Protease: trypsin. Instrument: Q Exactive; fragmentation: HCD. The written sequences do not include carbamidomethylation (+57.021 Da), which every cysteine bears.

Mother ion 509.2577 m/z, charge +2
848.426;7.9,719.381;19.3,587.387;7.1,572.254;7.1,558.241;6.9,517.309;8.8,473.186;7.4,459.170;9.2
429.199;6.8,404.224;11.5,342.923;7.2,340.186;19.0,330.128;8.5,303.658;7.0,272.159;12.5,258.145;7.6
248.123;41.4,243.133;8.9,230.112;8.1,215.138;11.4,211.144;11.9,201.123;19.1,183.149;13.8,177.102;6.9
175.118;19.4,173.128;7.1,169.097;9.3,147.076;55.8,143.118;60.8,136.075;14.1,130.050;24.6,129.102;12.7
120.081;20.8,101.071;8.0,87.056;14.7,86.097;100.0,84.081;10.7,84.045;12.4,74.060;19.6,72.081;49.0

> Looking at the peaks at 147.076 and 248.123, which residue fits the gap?
The spacing comes out at 101.047. That corresponds to threonine (T), residue mass 101.048.

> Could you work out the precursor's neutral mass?
The calculation (m/z − 1.00728) × 2 returns 1016.501 Da.

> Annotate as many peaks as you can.
147.076 [y1 +Q], 248.123 [y2 +T], 243.133 [b2 +IE], 473.186 [b4 +DD], 572.254 [b5 +V], 130.050 [y1-NH3], 230.112 [y2-H2O], 215.138 [a2], 173.128 [internal VT-CO], 201.123 [internal VT], 330.128 [internal DDV], 429.199 [internal DDVV], 459.170 [internal EDDV], 72.081 [imm V], 74.060 [imm T], 84.045 [imm E-H2O], 86.097 [imm L/I], 101.071 [imm Q]

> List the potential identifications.
  IEDDVVVTQ 0.99

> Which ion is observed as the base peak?
The peak at m/z 86.097 is imm L/I: the immonium ion of leucine or isoleucine.

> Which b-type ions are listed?
b2, b4 and b5.